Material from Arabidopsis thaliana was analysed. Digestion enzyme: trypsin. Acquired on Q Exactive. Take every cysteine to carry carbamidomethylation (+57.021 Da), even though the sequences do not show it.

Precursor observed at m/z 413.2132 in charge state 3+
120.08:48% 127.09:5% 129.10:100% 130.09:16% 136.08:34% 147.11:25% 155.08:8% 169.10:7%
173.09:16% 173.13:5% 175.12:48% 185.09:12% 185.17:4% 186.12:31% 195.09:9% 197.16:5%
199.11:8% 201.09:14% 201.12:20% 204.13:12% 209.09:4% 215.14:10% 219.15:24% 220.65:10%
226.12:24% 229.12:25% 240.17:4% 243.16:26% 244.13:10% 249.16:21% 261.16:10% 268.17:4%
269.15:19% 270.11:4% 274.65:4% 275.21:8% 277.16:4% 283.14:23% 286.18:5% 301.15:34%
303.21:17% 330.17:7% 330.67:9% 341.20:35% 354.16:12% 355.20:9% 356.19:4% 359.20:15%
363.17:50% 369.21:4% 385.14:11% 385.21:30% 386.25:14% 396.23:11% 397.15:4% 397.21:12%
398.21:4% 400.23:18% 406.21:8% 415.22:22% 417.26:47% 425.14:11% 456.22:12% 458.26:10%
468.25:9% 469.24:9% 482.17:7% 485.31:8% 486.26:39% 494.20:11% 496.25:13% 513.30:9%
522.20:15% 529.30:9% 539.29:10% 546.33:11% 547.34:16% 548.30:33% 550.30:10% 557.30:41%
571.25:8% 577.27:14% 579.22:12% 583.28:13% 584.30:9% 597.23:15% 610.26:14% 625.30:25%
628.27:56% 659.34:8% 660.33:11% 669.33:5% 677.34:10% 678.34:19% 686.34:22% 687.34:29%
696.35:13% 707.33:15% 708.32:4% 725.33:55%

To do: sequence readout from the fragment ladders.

At charge 3+, a precursor m/z of 413.2132 gives a neutral mass of 1236.618 Da.

From the C-terminus, the y series, with water plus one proton (19.018) as its origin:
y1 147.11: +128.09 = K
y2 204.13: +57.02 = G
y3 341.20: +137.07 = H
y4 456.22: +115.02 = D
y5 571.25: +115.03 = D
y6 628.27: +57.02 = G
y7 725.33: +97.06 = P
The last y ion falls 512.30 short of MH+, which corresponds to a gap, left open

b ladder, read from the N-terminal end, beginning with a proton (1.007):
b2 186.12: +185.11 = a gap consistent with G + K
b3 301.15: +115.03 = D
b5 513.30: +212.15 = a gap consistent with L/I + V

Sequence with mass gaps: <gap 185.11>D<gap 212.15>PGDDHGK.

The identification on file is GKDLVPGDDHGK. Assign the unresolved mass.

GK accounts for the 185.11 gap (calc. 185.116).
LV accounts for the 212.15 gap (calc. 212.152).
Whole peptide: calculated 1236.610 Da, measured 1236.618.

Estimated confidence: 99%
Peak labels:
- 129.10: y1-H2O
- 130.09: y1-NH3
- 147.11: y1
- 169.10: b2-NH3
- 186.12: b2
- 199.11: b4-NH3++
- 204.13: y2
- 270.11: internal PGD
- 283.14: b3-H2O
- 301.15: b3
- 341.20: y3
- 354.16: y7-H2O++
- 363.17: y7++
- 385.14: internal PGDD
- 396.23: b4-H2O
- 397.21: b4-NH3
- 425.14: internal GDDH
- 456.22: y4
- 469.24: y9++
- 485.31: a5
- 513.30: b5
- 522.20: internal PGDDH
- 571.25: y5
- 579.22: internal PGDDHG
- 610.26: y6-H2O
- 628.27: y6
- 725.33: y7